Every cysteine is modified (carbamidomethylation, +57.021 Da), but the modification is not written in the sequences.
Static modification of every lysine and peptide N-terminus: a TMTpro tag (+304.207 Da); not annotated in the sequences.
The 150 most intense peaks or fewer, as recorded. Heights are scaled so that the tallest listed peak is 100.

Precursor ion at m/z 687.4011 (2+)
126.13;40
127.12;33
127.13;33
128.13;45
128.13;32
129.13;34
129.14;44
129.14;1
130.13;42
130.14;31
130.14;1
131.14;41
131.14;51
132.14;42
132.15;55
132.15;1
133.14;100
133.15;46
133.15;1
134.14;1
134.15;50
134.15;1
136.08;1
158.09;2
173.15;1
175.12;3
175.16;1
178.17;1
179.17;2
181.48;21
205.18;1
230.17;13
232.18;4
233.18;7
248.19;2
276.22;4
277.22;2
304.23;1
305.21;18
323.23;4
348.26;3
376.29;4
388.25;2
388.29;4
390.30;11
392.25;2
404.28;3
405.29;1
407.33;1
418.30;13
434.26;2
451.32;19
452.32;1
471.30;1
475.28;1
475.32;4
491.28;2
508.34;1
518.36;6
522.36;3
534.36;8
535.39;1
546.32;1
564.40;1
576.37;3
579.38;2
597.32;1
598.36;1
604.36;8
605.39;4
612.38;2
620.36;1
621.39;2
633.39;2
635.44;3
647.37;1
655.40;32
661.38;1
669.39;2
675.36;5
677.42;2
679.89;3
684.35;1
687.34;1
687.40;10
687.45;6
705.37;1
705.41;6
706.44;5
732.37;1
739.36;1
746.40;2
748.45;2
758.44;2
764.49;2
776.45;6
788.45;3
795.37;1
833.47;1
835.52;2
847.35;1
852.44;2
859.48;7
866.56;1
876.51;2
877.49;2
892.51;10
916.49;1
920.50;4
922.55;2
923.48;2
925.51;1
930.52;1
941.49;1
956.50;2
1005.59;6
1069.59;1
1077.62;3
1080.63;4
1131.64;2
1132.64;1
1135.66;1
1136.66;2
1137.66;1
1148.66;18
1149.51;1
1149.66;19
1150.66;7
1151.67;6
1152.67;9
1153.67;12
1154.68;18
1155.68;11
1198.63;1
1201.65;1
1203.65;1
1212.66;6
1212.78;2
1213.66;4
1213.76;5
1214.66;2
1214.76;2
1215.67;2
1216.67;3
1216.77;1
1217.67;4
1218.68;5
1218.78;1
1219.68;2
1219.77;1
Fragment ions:
451.32: y1 +K
598.36: y2 +M[Oxidation]
669.39: y3 +A
956.50: y6 +GET
418.30: b1 +I
475.32: b2 +G
604.36: b3 +E
705.41: b4 +T
776.45: b5 +A
923.48: b6 +M[Oxidation]
534.36: y2-64
605.39: y3-64
706.44: y4-64
892.51: y6-64
758.44: b5-18
859.48: b6-64
390.30: a1
576.37: a3
677.42: a4
748.45: a5
655.40: prec-64^2
687.40: prec^2
305.21: whole tag
126.13: tag reporter
127.12: tag reporter
127.13: tag reporter
128.13: tag reporter
128.13: tag reporter
129.13: tag reporter
129.14: tag reporter
129.14: tag reporter
130.13: tag reporter
130.14: tag reporter
130.14: tag reporter
131.14: tag reporter
131.14: tag reporter
132.14: tag reporter
132.15: tag reporter
132.15: tag reporter
133.14: tag reporter
133.15: tag reporter
133.15: tag reporter
134.14: tag reporter
134.15: tag reporter
134.15: tag reporter
452.32: y1 13C
Assignment: IGETAM[Oxidation]K
P(correct): 99%
Modified residues: oxidation on M6
Chemical formula: C47[13C]14H106N10[15N]4O18S
Error: -0.4 ppm
Matched intensity: 73%
Bonds covered: 6 of 6
Measured neutral mass: 1372.788 Da
Residues the ladder does not order: none

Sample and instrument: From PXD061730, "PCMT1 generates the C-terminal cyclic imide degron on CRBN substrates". Organisms in this study: Homo sapiens and Mus musculus. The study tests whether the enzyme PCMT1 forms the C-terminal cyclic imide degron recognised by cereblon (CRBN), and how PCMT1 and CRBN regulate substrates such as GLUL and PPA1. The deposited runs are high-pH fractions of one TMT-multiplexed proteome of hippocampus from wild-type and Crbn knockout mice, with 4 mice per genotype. Sample details: run type: fraction series; material: hippocampus; tmt channels: wild type and Crbn knockout mice (4 each); fraction: 10. Proteins were cut into peptides with trypsin. Tandem mass spectra were obtained on Orbitrap Eclipse by means of HCD fragmentation.